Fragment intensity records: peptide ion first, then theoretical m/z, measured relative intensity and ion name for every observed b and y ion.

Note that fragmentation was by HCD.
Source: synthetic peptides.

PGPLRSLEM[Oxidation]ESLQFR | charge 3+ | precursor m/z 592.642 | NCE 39
(779.405 : 100) y(6)
(650.362 : 50) y(5)
(155.081 : 35) b(2)
(175.119 : 31) y(1)
(839.933 : 30) y(14)²⁺
(450.246 : 26) y(3)
(563.330 : 26) y(4)
(811.422 : 15) y(13)²⁺
(850.478 : 15) b(8)
(322.187 : 13) y(2)
(425.743 : 7) b(8)²⁺
(721.436 : 7) b(7)
(608.352 : 6) b(6)
(252.134 : 4) b(3)
(365.218 : 4) b(4)
(499.260 : 4) b(9)²⁺
(521.319 : 4) b(5)
(762.896 : 4) y(12)²⁺
(926.440 : 4) y(7)
(261.163 : 2) b(5)²⁺
(1055.483 : 2) y(8)

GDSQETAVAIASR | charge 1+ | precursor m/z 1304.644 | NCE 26
(1132.596 : 100) y(11)
(788.462 : 12) y(8)
(859.379 : 7) b(9)
(175.119 : 6) y(1)
(972.463 : 5) b(10)
(1043.500 : 4) b(11)
(788.342 : 3) b(8)
(262.151 : 2) y(2)
(333.188 : 2) y(3)
(517.309 : 2) y(5)
(616.378 : 2) y(6)
(687.415 : 2) y(7)
(689.274 : 2) b(7)
(1130.532 : 2) b(12)

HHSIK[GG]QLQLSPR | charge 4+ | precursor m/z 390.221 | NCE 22
(472.288 : 100) y(4)
(359.204 : 67) y(3)
(272.172 : 38) y(2)
(479.764 : 29) b(7)²⁺
(543.794 : 24) b(8)²⁺
(423.222 : 21) b(6)²⁺
(362.865 : 18) b(8)³⁺
(320.179 : 15) b(7)³⁺
(600.346 : 14) y(5)
(475.241 : 8) b(4)
(175.119 : 7) y(1)
(275.125 : 7) b(2)
(429.570 : 5) b(10)³⁺
(180.106 : 4) y(3)²⁺
(282.484 : 4) b(6)³⁺
(542.317 : 4) y(8)²⁺
(236.648 : 3) y(4)²⁺
(400.560 : 3) b(9)³⁺
(717.379 : 3) b(5)
(845.438 : 3) b(6)
(136.589 : 2) y(2)²⁺
(238.124 : 2) b(4)²⁺
(362.157 : 2) b(3)
(181.582 : 1) b(3)²⁺

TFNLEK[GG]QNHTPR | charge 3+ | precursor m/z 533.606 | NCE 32
(675.847 : 100) y(10)²⁺
(618.826 : 54) y(9)²⁺
(272.172 : 34) y(2)
(562.284 : 33) y(8)²⁺
(624.321 : 28) y(5)
(373.219 : 23) y(3)
(249.123 : 22) b(2)
(752.380 : 22) y(6)
(497.762 : 17) y(7)²⁺
(994.518 : 17) y(7)
(1123.560 : 16) y(8)
(510.278 : 14) y(4)
(749.381 : 12) y(11)²⁺
(175.119 : 10) y(1)
(363.166 : 7) b(3)
(476.250 : 3) b(4)
(545.270 : 3) b(8)²⁺

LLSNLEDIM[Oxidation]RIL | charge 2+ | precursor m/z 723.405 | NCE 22
(657.858 : 100) b(11)²⁺
(601.316 : 67) b(10)²⁺
(905.476 : 58) y(7)
(1219.635 : 50) y(10)
(227.175 : 29) b(2)
(610.321 : 29) y(10)²⁺
(776.433 : 29) y(6)
(541.334 : 21) b(5)
(548.323 : 17) y(4)
(1018.560 : 17) y(8)
(401.287 : 12) y(3)
(428.250 : 12) b(4)
(1132.603 : 12) y(9)
(245.186 : 8) y(2)
(314.207 : 8) b(3)
(661.407 : 8) y(5)
(666.863 : 8) y(11)²⁺
(670.377 : 8) b(6)
(785.404 : 8) b(7)
(1201.625 : 8) b(10)
(898.488 : 4) b(8)
(1045.523 : 4) b(9)

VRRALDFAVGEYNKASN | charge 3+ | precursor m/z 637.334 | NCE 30
(356.217 : 100) b(6)²⁺
(607.836 : 43) b(11)²⁺
(746.389 : 43) b(13)²⁺
(810.436 : 29) b(14)²⁺
(689.367 : 28) b(12)²⁺
(133.061 : 16) y(1)
(514.804 : 15) b(9)²⁺
(220.093 : 14) y(2)
(465.269 : 12) b(8)²⁺
(845.955 : 7) b(15)²⁺
(1199.569 : 7) y(11)
(419.225 : 6) y(4)
(543.314 : 6) b(10)²⁺
(882.395 : 6) y(8)
(291.130 : 5) y(3)
(711.426 : 5) b(6)
(429.751 : 4) b(7)²⁺
(533.268 : 3) y(5)
(696.331 : 3) y(6)
(825.374 : 2) y(7)
(981.464 : 2) y(9)